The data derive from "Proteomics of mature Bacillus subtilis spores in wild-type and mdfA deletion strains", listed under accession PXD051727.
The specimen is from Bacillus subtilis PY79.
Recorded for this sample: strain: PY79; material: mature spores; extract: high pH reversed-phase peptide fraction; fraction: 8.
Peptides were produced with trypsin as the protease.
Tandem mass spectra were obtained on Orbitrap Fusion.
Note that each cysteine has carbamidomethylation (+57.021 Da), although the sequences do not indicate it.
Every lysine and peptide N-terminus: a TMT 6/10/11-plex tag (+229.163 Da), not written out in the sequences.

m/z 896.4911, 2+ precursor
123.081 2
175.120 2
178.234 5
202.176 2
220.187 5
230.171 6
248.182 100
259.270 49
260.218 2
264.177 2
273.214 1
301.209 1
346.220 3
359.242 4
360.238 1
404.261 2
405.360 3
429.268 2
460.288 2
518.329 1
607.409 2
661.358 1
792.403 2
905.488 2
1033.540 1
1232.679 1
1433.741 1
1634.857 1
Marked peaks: 175.120 [y1], 230.171 [whole tag], 273.214 [a1], 301.209 [b1], 359.242 [y3], 429.268 [b2], 661.358 [b4], 792.403 [b5], 905.488 [b6], 1033.540 [b7], 1232.679 [y11], 1433.741 [b11]
Sequence: AQMTMIQAITDALR
How sure: probable
Modified residues: only the fixed ones | Elemental formula: C73[13C]4H135N20[15N]O23S2 | Monoisotopic mass: 1790.9586 Da | Matched intensity: 12% | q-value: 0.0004